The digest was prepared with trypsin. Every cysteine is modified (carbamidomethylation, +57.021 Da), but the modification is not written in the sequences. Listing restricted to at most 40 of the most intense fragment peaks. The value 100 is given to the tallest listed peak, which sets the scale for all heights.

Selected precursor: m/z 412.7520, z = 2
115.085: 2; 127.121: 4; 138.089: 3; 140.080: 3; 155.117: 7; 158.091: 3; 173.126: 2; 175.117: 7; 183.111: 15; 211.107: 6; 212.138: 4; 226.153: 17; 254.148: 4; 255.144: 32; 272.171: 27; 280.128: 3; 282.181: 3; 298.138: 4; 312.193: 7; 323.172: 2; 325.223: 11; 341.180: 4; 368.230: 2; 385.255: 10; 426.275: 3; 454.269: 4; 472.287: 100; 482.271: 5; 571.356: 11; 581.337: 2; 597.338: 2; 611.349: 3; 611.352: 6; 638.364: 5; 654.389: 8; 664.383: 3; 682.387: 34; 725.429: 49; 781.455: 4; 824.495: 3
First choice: RPLDPVK, 0.70
Precursor neutral mass: 823.489 Da
Peak labels:
115.085: 2 = n/a; 127.121: 4 = n/a; 138.089: 3 = n/a; 140.080: 3 = n/a; 155.117: 7 = n/a; 158.091: 3 = n/a; 173.126: 2 = n/a; 175.117: 7 = n/a; 183.111: 15 = n/a; 211.107: 6 = n/a; 212.138: 4 = n/a; 226.153: 17 = n/a; 254.148: 4 = n/a; 255.144: 32 = n/a; 272.171: 27 = n/a; 280.128: 3 = n/a; 282.181: 3 = n/a; 298.138: 4 = n/a; 312.193: 7 = n/a; 323.172: 2 = n/a; 325.223: 11 = y3-H2O; 341.180: 4 = n/a; 368.230: 2 = n/a; 385.255: 10 = n/a; 426.275: 3 = n/a; 454.269: 4 = n/a; 472.287: 100 = n/a; 482.271: 5 = b4; 571.356: 11 = y5; 581.337: 2 = n/a; 597.338: 2 = n/a; 611.349: 3 = n/a; 611.352: 6 = n/a; 638.364: 5 = n/a; 654.389: 8 = n/a; 664.383: 3 = n/a; 682.387: 34 = n/a; 725.429: 49 = n/a; 781.455: 4 = n/a; 824.495: 3 = precursor